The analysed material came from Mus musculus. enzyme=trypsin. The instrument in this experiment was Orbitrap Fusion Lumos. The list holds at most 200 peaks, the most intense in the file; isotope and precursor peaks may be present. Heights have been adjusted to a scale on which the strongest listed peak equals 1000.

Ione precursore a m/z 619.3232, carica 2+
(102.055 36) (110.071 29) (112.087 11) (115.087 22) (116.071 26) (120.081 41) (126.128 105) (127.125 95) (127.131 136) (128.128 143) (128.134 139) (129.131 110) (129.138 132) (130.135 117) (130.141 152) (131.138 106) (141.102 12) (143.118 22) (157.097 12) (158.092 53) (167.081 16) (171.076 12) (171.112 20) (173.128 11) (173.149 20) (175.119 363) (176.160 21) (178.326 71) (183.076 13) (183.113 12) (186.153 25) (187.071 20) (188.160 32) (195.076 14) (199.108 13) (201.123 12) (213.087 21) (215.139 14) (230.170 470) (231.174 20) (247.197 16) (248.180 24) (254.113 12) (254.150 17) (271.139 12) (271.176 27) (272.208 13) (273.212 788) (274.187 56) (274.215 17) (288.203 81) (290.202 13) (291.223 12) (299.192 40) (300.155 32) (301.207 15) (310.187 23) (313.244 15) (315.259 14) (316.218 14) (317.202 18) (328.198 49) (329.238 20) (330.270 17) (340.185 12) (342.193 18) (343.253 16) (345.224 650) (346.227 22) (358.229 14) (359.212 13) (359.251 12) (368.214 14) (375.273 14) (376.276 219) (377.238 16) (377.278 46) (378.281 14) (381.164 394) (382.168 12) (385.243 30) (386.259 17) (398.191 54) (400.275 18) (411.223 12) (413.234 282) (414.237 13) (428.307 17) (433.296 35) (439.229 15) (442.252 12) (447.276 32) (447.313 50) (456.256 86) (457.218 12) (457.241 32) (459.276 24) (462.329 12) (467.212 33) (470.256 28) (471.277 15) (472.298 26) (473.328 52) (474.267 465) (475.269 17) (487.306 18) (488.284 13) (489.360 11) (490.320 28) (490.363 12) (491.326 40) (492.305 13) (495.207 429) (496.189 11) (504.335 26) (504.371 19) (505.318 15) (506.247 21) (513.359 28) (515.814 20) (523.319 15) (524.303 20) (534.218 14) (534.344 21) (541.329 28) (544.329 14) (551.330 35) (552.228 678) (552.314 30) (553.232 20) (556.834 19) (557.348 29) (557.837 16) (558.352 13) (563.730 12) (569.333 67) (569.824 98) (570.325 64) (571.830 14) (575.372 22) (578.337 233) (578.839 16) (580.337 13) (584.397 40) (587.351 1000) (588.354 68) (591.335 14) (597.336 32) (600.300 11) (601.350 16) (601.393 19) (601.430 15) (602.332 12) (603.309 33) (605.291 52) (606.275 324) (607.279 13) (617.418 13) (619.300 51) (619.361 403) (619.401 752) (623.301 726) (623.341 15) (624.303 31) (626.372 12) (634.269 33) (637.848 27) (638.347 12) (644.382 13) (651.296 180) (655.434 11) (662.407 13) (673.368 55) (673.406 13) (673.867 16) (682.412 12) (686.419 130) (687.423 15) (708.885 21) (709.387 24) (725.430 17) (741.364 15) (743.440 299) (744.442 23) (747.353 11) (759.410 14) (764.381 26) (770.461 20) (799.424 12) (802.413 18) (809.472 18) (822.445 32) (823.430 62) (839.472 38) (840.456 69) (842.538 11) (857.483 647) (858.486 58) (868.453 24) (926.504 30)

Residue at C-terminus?
R, arginine.

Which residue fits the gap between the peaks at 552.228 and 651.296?
Gap of 99.068 observed, consistent with residue mass 99.068 for valine (V).

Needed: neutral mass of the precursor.
A neutral mass of 1236.632 Da follows from (m/z − 1.00728) × 2.

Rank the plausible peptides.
{"(tmt)-C(triox)NGVLEGIR": 0.90}

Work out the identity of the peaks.
y1	175.119
y2	288.203
y3	345.224
y4	474.267
y5	587.351
y6	686.419
y7	743.440
y8	857.483
b1	381.164
b2	495.207
b3	552.228
b4	651.296
b5	764.381
y1-NH3	158.092
y2-NH3	271.176
y3-NH3	328.198
y4-H2O	456.256
y4-NH3	457.241
y7-H2O	725.430
y8-H2O	839.472
y8-NH3	840.456
b3-H2O	534.218
b4-NH3	634.269
b5-NH3	747.353
a2	467.212
a4	623.301
internal GI-CO	143.118
internal GV	157.097
internal GI	171.112
internal EG	187.071
internal NGV	271.139
internal LEG	300.155
immonium E	102.055
immonium R-NH3	112.087
whole tag	230.170
reporter ion	126.128
reporter ion	127.125
reporter ion	127.131
reporter ion	128.128
reporter ion	128.134
reporter ion	129.131
reporter ion	129.138
reporter ion	130.135
reporter ion	130.141
reporter ion	131.138
whole tag iso1	231.174
y3 iso1	346.227
b1 iso1	382.168
y4 iso1	475.269
b3 iso1	553.232
y5 iso1	588.354
a4 iso1	624.303
y6 iso1	687.423
y7 iso1	744.442
y8 iso1	858.486

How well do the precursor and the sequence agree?
The error is -1.4 ppm, given a calculated m/z of 619.3240.